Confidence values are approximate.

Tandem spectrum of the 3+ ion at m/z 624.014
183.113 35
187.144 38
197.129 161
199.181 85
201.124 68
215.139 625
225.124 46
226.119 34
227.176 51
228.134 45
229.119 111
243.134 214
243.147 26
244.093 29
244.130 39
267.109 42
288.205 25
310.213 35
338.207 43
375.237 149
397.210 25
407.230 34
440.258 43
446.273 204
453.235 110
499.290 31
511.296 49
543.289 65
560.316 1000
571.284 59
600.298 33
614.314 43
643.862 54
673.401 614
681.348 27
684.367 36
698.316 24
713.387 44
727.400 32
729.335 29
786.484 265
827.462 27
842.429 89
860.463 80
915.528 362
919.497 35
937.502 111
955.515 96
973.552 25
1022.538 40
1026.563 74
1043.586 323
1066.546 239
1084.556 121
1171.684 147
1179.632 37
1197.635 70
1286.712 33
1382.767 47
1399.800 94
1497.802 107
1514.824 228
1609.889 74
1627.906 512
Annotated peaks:
288.205,y2
375.237,y3
446.273,y4
560.316,y5
673.401,y6
786.484,y7
915.528,y8
1043.586,y9
1171.684,y10
1286.712,y11
643.862,y11 2+
1399.800,y12
1514.824,y13
1627.906,y14
243.134,b2
955.515,b8
1084.556,b9
1197.635,b10
543.289,y5-NH3
1026.563,y9-NH3
1382.767,y12-NH3
1497.802,y13-NH3
1609.889,y14-H2O
225.124,b2-H2O
338.207,b3-H2O
453.235,b4-H2O
681.348,b6-H2O
937.502,b8-H2O
1066.546,b9-H2O
1179.632,b10-H2O
215.139,a2
183.113,SI-H2O internal
199.181,IL-CO internal
201.124,SI internal
227.176,IL internal
228.134,IN internal
229.119,LD internal
244.130,N[+0.9840]K internal
499.290,KQEL internal
Candidate sequences:
#1 EILDLN[+0.9840]KQELINASIR: near certain
Theoretical neutral mass: 1869.0207 Da; Backbone bonds with an ion: 13 of 15; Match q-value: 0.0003; Protein match: Acetyl-CoA carboxylase (ACC1, Q00955); Protein positions: 1244-1259; Taxon: Saccharomyces cerevisiae; Stretches of unproven order: E1-I2, I15-R16

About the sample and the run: Sample origin: Saccharomyces cerevisiae. Sample details: material: affinity pull-down eluate. The proteins were cleaved with trypsin. Note that the instrument was Orbitrap Fusion Lumos. These are deconvoluted peaks, so an ion of higher charge, the precursor included, can appear at its 1+ m/z.